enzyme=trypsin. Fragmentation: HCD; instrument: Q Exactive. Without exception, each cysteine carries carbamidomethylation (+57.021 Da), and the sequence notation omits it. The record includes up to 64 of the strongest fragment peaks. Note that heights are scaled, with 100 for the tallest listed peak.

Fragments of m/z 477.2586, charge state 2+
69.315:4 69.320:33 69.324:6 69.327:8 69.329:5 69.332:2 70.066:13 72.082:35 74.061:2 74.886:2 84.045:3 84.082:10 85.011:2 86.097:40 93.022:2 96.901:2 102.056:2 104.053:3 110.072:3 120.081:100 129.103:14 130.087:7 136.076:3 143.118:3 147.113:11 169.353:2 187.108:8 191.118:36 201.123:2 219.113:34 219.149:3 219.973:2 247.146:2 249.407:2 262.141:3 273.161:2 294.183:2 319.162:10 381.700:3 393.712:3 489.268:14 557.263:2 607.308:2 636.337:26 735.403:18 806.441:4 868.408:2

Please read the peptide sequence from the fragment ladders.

Precursor m/z 477.2586 at 2+ works out to 952.503 Da neutral mass.

y-ion ladder, read starting at the C-terminus, from H2O plus a proton (19.018):
y1 147.113: +128.095 = K
y2 262.141: +115.028 = possibly D
y3 319.162: +57.021 = G
y5 489.268: +170.106 = a gap (could be A + V, or G + L/I, in either order)
y6 636.337: +147.069 = F
y7 735.403: +99.066 = V
y8 806.441: +71.038 = A
End of the y ladder to MH+: 147.07 = F

Reading, N- to C-terminus: FAVF(170.106 Da)G(115.028 Da)K (unresolved stretches are given as masses).

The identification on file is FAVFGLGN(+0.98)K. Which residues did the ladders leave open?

GL accounts for the 170.106 gap (calc. 170.106).
N(+0.98) accounts for the 115.028 gap (calc. 115.027).
Peptide mass: 952.502 Da (calculated).

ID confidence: 0.99
Fragment annotation: 120.081: immonium F, 86.097: immonium L/I, 191.118: a2, 72.082: immonium V, 219.113: b2, 636.337: y6, 735.403: y7, 489.268: y5, 129.103: y1-H2O, 147.113: y1, 84.082: immonium K-NH3, 319.162: y3, 130.087: y1-NH3, 806.441: y8, 262.141: y2, 219.149: int(VF-CO), 247.146: int(VF)